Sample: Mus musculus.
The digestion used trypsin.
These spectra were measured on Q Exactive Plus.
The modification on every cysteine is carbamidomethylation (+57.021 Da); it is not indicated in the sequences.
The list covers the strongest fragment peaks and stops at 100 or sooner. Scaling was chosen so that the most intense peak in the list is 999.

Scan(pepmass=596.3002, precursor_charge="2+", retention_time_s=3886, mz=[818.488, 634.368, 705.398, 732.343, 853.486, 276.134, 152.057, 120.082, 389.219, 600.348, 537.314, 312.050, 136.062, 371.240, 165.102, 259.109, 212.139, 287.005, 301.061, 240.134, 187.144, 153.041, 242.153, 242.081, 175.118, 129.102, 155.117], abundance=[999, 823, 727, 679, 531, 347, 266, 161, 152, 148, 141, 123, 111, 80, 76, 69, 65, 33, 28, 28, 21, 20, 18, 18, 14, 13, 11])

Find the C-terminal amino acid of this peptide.
Arginine, R.

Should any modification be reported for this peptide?
Yes. Modification(s): phosphorylation on S7.

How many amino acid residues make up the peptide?
Length: 10 residues.

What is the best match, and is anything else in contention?
- FQLAPPS[Phospho]PVR (near certain, 99%)

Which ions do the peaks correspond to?
120.082 imm(F)
175.118 y1
259.109 b2-17
276.134 b2
371.240 y3
389.219 b3
537.314 y5-98
634.368 y6-98
705.398 y7-98
732.343 y6
818.488 y8-98

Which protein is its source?
Protein phosphatase 1 regulatory subunit 35 (Ppp1r35, Q9D8C8), residues 79 to 88.

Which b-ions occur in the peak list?
b2 and b3.